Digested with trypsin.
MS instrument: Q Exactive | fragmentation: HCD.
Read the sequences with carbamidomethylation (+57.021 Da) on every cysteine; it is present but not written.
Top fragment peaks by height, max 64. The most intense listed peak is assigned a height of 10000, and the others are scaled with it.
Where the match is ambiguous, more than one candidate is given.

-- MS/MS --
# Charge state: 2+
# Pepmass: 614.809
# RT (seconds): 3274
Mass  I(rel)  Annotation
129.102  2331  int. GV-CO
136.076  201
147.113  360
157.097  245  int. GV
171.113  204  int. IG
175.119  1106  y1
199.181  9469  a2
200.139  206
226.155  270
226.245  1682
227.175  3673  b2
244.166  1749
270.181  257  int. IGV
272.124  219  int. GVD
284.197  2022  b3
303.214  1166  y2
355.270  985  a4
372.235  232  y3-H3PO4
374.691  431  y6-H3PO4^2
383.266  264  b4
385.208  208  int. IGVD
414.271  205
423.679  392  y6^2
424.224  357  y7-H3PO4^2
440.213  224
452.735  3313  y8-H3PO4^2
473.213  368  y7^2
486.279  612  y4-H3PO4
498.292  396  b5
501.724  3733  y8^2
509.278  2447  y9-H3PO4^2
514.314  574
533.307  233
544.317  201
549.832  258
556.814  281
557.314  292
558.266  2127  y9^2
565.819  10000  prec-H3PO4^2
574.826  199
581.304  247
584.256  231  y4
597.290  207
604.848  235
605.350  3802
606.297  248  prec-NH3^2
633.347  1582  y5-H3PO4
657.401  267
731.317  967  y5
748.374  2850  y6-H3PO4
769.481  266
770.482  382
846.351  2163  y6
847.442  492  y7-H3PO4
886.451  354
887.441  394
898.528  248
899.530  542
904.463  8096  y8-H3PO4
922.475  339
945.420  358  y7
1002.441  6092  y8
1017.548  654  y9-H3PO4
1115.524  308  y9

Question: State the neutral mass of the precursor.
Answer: The expression (m/z − 1.00728) × 2 evaluates to 1227.603 Da.

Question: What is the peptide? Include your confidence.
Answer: IIGVDFNS(+79.97)KR
Estimated confidence: 99%

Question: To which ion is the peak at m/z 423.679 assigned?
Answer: That peak, m/z 423.679, is y6^2: the last 6 residues (DFNSKR), charge 2+.

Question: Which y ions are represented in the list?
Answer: y1, y2, y4, y5, y6, y7, y8 and y9.

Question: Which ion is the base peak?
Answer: Peak at m/z 565.819, assigned prec-H3PO4^2: the whole peptide after loss of phosphoric acid.

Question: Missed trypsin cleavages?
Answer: 1 missed, following K9.